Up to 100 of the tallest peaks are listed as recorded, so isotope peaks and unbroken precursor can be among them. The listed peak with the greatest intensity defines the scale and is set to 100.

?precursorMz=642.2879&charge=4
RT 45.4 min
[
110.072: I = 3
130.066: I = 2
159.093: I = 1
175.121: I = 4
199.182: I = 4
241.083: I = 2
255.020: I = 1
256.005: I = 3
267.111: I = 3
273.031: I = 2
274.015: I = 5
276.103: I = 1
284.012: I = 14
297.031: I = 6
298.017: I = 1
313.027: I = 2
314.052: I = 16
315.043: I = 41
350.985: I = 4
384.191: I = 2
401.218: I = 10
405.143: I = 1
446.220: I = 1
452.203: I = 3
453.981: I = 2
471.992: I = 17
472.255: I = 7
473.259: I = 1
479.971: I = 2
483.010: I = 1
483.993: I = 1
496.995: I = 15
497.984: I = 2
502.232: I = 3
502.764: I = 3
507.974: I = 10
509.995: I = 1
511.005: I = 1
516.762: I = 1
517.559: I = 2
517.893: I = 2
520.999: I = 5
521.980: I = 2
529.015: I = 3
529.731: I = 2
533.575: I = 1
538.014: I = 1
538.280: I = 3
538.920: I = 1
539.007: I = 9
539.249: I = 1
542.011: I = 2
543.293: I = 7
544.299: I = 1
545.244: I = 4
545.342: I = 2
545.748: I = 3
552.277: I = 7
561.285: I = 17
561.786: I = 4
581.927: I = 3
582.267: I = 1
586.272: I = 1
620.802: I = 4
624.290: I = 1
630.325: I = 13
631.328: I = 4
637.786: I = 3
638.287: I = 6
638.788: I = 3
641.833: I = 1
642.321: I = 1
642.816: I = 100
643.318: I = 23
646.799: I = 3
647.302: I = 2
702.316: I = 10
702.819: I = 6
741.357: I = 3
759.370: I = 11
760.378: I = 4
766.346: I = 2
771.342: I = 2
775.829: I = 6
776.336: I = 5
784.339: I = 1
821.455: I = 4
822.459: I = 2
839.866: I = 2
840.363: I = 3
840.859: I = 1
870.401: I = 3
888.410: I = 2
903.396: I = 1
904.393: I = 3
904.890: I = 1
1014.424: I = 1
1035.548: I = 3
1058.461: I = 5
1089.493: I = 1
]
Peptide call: HEEELQHWWQM[Oxidation]QEESAAPER, confident, 99%
Elemental formula: C110H156N32O38S | Protein: Coiled-coil domain-containing protein 27 (CCDC27, Q2M243) | Location: 309-328 | Protein's organism: Homo sapiens
Peak annotations: 110.072 is imm. H | 159.093 is imm. W | 175.121 is y1 | 267.111 is b2 | 384.191 is y3-NH3 | 401.218 is y3 | 452.203 is b7++ | 472.255 is y4 | 473.259 is y4 isotope | 517.559 is b11+++ | 517.893 is b11+++ isotope | 543.293 is y5 | 544.299 is y5 isotope | 545.244 is b8++ | 545.748 is b8++ isotope | 630.325 is y6 | 631.328 is y6 isotope | 637.786 is prec-H2O++++ | 638.287 is b5 | 702.316 is b10++ | 702.819 is b10++ isotope | 741.357 is y7-H2O | 759.370 is y7 | 760.378 is y7 isotope | 766.346 is b6 | 775.829 is b11++ | 776.336 is b11++ isotope | 839.866 is b12++ | 840.363 is b12++ isotope | 840.859 is b12++ 2nd isotope | 870.401 is y8-H2O | 888.410 is y8 | 903.396 is b7 | 904.393 is b13++ | 904.890 is b13++ isotope | 1089.493 is b8

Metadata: The sample was prepared from Homo sapiens. Digestion was done with trypsin. Fragmentation mode: HCD.